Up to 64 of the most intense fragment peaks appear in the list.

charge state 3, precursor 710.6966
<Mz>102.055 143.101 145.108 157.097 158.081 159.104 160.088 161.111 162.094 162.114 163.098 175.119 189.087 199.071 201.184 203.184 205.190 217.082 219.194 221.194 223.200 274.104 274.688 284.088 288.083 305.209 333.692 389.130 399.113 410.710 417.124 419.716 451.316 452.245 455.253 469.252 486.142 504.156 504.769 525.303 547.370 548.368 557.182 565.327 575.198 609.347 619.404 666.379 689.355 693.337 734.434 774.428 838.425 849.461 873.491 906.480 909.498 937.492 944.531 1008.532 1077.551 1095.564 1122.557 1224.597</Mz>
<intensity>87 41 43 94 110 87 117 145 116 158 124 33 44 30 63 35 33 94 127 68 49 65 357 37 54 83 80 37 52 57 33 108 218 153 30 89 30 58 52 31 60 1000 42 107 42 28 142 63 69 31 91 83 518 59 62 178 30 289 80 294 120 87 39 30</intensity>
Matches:
- (+304.21)-M(+15.99)LTGDVASEGDDAPK(+304.21) | 0.99
Formula: C75[13C]14H148N22[15N]2O33S
Calculated mass: 2129.0772 Da
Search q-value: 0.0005
From protein: HMG box domain-containing protein (PTTT1_LOCUS46996, A0A8J9X7N9)
Location: 72-86
Stretches of unproven order: G4-D5
Interpreted peaks: [(102.055, "imm E"), (189.087, "int SE-CO"), (199.071, "int SE-H2O"), (217.082, "int SE"), (274.104, "int TGD"), (274.688, "y2++"), (288.083, "int GDD"), (305.209, "tag ion"), (389.130, "int SEGD"), (417.124, "int EGDD"), (451.316, "y1"), (452.245, "b1"), (548.368, "y2"), (565.327, "b2"), (619.404, "y3"), (666.379, "b3"), (734.434, "y4"), (774.428, "b5-CH4SO"), (838.425, "b5"), (849.461, "y5"), (873.491, "b6-CH4SO"), (906.480, "y6"), (909.498, "a6"), (937.492, "b6"), (944.531, "b7-CH4SO"), (1008.532, "b7"), (1077.551, "b8-H2O"), (1095.564, "b8"), (1122.557, "y8"), (1224.597, "b9")]

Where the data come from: The sample comes from Phaeodactylum tricornutum. The diatom Phaeodactylum tricornutum was grown under varying iron levels over a diel cycle, or under short-term nitrogen changes with different nitrogen sources. The proteome and phosphoproteome were profiled with iTRAQ labelling to find phosphorylation changes tied to nutrient status. The sample: material: cells. enzyme=trypsin. Instrument = LTQ Orbitrap Velos.